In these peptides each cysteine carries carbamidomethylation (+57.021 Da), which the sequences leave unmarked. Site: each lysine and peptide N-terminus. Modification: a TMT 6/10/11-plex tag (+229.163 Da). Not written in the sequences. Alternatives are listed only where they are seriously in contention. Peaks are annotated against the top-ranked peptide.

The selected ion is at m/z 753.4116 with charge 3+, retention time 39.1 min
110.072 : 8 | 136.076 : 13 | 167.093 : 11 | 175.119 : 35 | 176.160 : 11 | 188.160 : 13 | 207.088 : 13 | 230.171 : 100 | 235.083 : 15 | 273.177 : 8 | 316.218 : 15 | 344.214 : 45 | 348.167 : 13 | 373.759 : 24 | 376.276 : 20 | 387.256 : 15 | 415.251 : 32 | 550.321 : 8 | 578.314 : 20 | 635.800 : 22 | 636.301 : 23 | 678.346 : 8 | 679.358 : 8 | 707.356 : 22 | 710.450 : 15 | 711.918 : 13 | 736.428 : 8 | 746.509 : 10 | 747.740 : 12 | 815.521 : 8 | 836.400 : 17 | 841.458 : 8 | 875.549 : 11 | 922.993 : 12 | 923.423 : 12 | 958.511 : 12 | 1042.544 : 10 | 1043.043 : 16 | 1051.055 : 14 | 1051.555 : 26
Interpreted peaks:
175.119: y1+
746.509: y4+
373.759: y4++
875.549: y5+
711.918: y10++
344.214: b1+
415.251: b2+
578.314: b3+
707.356: b4+
836.400: b5+
635.800: b9++
316.218: a1+
387.256: a2+
550.321: a3+
679.358: a4+
747.740: prec-NH3+++
207.088: int. D(-18.01)H-CO
235.083: int. D(-18.01)H
348.167: int. LD(-18.01)H
110.072: immonium H
136.076: immonium Y
230.171: tag ion
636.301: b9++ isotope
Potential peptides: {"NAYEESLD(-18.01)HLETLKR": 0.80, "NAYEES(-18.01)LDHLETLKR": 0.05}
Precursor neutral mass: 2257.213 Da

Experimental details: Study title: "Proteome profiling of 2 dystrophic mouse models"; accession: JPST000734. Sample: Mus musculus. Proteins were proteolysed with trypsin. The peptide ions were fragmented by HCD; the mass spectrometer was Q Exactive.